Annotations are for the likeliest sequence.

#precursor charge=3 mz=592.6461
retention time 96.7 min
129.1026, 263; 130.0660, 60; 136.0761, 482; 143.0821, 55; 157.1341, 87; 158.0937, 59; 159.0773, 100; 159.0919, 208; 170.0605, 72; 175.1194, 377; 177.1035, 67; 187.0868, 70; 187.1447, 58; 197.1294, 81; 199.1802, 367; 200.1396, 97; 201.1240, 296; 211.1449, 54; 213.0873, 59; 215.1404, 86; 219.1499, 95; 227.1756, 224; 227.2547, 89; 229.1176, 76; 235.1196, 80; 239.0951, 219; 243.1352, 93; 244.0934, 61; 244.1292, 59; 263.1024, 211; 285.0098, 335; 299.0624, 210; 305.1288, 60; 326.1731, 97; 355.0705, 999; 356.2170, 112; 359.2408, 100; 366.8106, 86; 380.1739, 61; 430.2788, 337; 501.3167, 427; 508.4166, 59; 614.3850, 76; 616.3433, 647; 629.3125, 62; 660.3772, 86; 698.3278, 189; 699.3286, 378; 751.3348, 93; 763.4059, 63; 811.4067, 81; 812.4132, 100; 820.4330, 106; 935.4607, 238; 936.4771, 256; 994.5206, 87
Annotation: 175.12: y1+ | 359.24: y3+ | 430.28: y4+ | 501.32: y5+ | 616.34: y6+ | 763.41: y7+ | 820.43: y8+ | 935.46: y9+ | 227.18: b2+ | 356.22: b3+ | 158.09: y1-NH3+ | 199.18: a2+ | 244.09: int ADG
Proposed peptide: LIEITEAADGFDAAALR, very high
PTMs: none; Calculated mass: 1774.9101 Da; Mass error: +3.6 ppm; Matched intensity: 33%; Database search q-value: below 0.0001; Measured neutral mass: 1774.916 Da; Order not shown by the fragments: I4-A8, A15-L16

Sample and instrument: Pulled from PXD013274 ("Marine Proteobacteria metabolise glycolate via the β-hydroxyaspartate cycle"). The sample material stems from Paracoccus denitrificans PD1222. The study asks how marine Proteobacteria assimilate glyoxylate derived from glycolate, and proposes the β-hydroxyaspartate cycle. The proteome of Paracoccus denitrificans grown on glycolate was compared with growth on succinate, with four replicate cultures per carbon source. Sample conditions: strain: PD1222; material: cells; time: mid-exponential phase; extract: SDS lysate, tryptic peptides (SP3). Digest: trypsin. The mass spectrometer used for acquisition was Q Exactive.